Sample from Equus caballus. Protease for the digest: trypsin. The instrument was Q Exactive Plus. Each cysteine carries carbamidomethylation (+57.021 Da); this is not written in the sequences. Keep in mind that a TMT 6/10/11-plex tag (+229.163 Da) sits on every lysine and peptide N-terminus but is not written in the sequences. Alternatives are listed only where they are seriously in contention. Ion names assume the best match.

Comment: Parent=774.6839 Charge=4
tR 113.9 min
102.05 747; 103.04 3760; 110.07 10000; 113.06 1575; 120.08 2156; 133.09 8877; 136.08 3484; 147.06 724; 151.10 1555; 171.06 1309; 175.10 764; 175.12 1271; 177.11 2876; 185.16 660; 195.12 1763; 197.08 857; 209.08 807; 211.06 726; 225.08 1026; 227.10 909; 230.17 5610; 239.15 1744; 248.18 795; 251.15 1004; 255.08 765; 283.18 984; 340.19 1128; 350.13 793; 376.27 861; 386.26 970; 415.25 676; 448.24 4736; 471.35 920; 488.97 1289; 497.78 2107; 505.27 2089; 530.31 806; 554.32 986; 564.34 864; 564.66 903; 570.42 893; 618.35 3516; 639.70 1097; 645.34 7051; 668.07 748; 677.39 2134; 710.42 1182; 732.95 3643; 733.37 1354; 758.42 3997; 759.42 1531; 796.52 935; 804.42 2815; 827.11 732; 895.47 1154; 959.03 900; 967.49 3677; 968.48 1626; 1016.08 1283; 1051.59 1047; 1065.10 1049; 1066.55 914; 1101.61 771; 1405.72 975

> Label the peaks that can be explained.
175.12 (y1 +R), 448.24 (y4 +SSV), 505.27 (y5 +G), 618.35 (y6 +L), 804.42 (y8 +AD), 967.49 (y9 +Y), 1066.55 (y10 +V), 1405.72 (y13 +PEL), 1051.59 (y17++), 530.31 (b3 +SNV), 645.34 (b4 +D), 758.42 (b5 +L), 895.47 (b6 +H), 497.78 (b7++ +V), 554.32 (b8++ +L), 732.95 (b9++ +K), 488.97 (b9+++), 564.34 (b11+++ +PE), 959.03 (b13++ +PE), 639.70 (b13+++), 677.39 (b14+++ +L), 1065.10 (b15++ +V), 710.42 (b15+++), 227.10 (int PE), 251.15 (int LH), 340.19 (int PEL), 350.13 (int YAD), 471.35 (int LK), 570.42 (int VLK), 102.05 (imm. E), 110.07 (imm. H), 136.08 (imm. Y), 230.17 (intact tag)

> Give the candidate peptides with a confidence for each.
SNVDLHVLKPEPELVYADLGSSVR
Confidence: 99%
Runners-up: n/a